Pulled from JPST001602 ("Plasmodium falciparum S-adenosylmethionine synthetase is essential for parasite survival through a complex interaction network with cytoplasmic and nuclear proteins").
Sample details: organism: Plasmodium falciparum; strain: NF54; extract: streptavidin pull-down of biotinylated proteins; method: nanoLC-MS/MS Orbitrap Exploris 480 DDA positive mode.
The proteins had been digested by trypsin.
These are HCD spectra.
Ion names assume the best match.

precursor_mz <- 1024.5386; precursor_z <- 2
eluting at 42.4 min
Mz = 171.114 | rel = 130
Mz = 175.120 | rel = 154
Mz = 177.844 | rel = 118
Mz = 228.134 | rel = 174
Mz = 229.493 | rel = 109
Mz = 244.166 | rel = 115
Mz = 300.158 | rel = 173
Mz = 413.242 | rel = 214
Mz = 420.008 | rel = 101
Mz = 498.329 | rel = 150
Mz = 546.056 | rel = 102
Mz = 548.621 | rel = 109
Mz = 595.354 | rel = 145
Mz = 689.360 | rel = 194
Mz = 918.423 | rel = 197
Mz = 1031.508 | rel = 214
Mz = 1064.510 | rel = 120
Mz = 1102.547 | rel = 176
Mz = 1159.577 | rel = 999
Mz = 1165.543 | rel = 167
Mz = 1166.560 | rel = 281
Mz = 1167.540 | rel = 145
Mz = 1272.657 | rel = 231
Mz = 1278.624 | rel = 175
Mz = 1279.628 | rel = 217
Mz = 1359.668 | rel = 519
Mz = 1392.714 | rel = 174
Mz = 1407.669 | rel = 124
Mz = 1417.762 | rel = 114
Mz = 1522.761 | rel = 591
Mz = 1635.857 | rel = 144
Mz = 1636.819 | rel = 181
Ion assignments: 175.120 (y1) | 689.360 (y6) | 918.423 (y8) | 1031.508 (y9) | 1102.547 (y10) | 1159.577 (y11) | 1272.657 (y12) | 1359.668 (y13) | 1522.761 (y14) | 1635.857 (y15) | 171.114 (b2) | 300.158 (b3) | 413.242 (b4) | 228.134 (int. LN)
Sequence: GLELLYSLGALNDEGNLTR (99%)
Mods: none | Molecular formula: C89H146N24O31 | Calculated mass: 2047.0586 Da | Mass error: +2.0 ppm | Share of listed intensity explained: 61% | Bond coverage: 12 of 18 | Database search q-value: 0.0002 | Neutral mass: 2047.063 Da